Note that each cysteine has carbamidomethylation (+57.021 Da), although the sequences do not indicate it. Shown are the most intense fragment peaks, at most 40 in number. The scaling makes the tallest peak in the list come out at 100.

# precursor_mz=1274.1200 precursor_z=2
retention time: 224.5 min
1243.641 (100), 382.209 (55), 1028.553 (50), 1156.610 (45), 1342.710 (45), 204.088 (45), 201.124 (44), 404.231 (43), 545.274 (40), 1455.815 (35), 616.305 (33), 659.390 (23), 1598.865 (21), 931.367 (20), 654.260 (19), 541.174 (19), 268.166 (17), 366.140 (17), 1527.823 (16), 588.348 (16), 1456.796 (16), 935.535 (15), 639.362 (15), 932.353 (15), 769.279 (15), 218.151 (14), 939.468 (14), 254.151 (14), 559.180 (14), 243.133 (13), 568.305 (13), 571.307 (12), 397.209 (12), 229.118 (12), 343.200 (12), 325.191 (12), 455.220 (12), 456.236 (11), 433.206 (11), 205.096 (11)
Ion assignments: {"y2 +AK": 218.15, "y3 +W": 404.23, "y5 +AL": 588.35, "y6 +A": 659.39, "y10": 1028.55, "y12 +GA": 1156.61, "y13 +S": 1243.64, "y14 +V": 1342.71, "y15 +L": 1455.82, "b5": 559.18, "y2-NH3": 201.12, "b5-H2O": 541.17, "b6-H2O": 654.26, "b7-NH3": 769.28, "b8-H2O": 931.37, "b8-NH3": 932.35, "internal-PGL": 268.17, "internal-PGLN": 382.21, "internal-PGLNY": 545.27, "internal-PSQAAL": 568.31, "internal-PGLNYA": 616.31}
Call: EDCPGLNYAALVSGAGPSQAALWAK as its M+1 isotope 85%
Elemental formula: C112H172N30O36S
Calculated monoisotopic mass: 2545.2271 Da
Cleavages seen: 10 of 24
Protein match: Nicotinate-nucleotide pyrophosphorylase [carboxylating] (QPRT, Q15274)
Position in protein: 25-49
Precursor neutral mass: 2546.225 Da (M+1 peak)
Residues the ladder does not order: E1-G5, L6-A10, G14-A15, G16-Q19, A21-L22, A24-K25

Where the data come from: The material is from Homo sapiens. Conditions of this sample: material: eutopic endometrial stromal cells; method: SILAC spike-in standard, Q Exactive LC-MS/MS. The protease used was trypsin. Fragmentation was done with HCD.